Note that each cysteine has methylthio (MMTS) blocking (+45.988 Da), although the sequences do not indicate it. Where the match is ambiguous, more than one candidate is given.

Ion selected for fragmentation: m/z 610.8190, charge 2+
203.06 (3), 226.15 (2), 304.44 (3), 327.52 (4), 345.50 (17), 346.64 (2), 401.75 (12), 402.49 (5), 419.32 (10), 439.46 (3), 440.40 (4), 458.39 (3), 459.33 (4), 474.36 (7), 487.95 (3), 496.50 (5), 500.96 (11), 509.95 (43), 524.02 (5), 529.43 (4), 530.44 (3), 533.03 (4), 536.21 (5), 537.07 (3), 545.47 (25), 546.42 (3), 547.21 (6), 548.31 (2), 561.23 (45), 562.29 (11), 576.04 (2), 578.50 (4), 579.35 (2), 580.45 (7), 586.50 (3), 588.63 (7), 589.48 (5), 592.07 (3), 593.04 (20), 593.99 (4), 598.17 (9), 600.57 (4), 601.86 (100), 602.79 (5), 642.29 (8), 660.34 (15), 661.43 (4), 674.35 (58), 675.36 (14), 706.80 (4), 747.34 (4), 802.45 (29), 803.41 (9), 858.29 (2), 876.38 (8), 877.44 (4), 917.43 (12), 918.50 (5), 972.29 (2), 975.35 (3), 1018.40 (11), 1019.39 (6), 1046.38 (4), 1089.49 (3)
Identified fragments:
b2	203.06
y7++	401.75
b4	419.32
y4	474.36
y9-H2O++	500.96
y9++	509.95
y10++	545.47
b5	547.21
b5 isotope	548.31
y5	561.23
y5 isotope	562.29
p-H2O++	601.86
b6-H2O	642.29
b6	660.34
b6 isotope	661.43
y6	674.35
y6 isotope	675.36
b7	747.34
y7	802.45
y7 isotope	803.41
b8-H2O	858.29
b8	876.38
b8 isotope	877.44
y8	917.43
y8 isotope	918.50
y9 or a10	1018.40
y10	1089.49
First choice: MATDKLSEGIR
Match confidence: confident
Close rivals: nothing close
Formula: C50H89N15O18S
Calculated mass: 1219.6231 Da
Mass error: +0.3 ppm
Explained intensity: 72%
Cleavages seen: 8 of 10
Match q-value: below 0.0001
Protein match: Transaldolase (BEMITA_LOCUS5308, A0A7S5HG88)
Precursor neutral mass: 1219.623 Da

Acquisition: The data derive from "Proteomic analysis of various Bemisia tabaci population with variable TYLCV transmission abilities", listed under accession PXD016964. The sample originates from Bemisia tabaci. The protein sample was treated with trypsin for digestion. The data come from LTQ Orbitrap Velos. The fragment scans are low resolution (about ±0.5 m/z).